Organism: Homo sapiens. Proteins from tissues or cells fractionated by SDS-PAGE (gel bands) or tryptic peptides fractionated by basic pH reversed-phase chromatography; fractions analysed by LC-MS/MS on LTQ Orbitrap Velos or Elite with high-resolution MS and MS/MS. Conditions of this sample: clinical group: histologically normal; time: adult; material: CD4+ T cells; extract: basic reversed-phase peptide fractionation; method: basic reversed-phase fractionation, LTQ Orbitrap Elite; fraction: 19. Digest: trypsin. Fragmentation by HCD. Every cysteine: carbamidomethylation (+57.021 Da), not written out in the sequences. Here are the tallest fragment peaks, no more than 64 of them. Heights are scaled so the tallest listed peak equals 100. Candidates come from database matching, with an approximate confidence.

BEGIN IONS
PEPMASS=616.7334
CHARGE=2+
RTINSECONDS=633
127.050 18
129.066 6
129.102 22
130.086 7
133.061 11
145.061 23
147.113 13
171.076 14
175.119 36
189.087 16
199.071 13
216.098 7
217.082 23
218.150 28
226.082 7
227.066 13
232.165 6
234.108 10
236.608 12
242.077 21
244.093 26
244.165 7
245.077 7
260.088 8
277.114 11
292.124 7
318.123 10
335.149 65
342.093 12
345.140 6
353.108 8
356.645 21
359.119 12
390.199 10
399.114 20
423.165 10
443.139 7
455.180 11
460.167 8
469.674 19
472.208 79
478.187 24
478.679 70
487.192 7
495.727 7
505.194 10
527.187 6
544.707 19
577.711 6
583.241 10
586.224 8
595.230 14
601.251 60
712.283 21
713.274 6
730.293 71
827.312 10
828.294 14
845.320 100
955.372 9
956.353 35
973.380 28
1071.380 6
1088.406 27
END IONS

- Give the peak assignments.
  175.12: y1
335.15: y2
472.21: y3
601.25: y4
730.29: y5
845.32: y6
423.17: y6^2
973.38: y7
487.19: y7^2
1088.41: y8
544.71: y8^2
145.06: b1
260.09: b2
318.12: y2-17
455.18: y3-17
583.24: y4-18
292.12: y4-18^2
712.28: y5-18
356.65: y5-18^2
827.31: y6-18
828.29: y6-17
955.37: y7-18
956.35: y7-17
478.19: y7-18^2
478.68: y7-17^2
1071.38: y8-17
242.08: b2-18
216.10: DQ-28 internal
217.08: DE-28 internal
227.07: DE-18 internal
244.09: DQ internal
245.08: DE internal
359.12: DQD internal

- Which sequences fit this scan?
  [Carbamyl]-TDQDEEHCR - 99%

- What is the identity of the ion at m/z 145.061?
  That peak, m/z 145.061, is b1: the first residue (T), charge 1+.

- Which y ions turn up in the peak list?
  y1, y2, y3, y4, y5, y6, y7 and y8.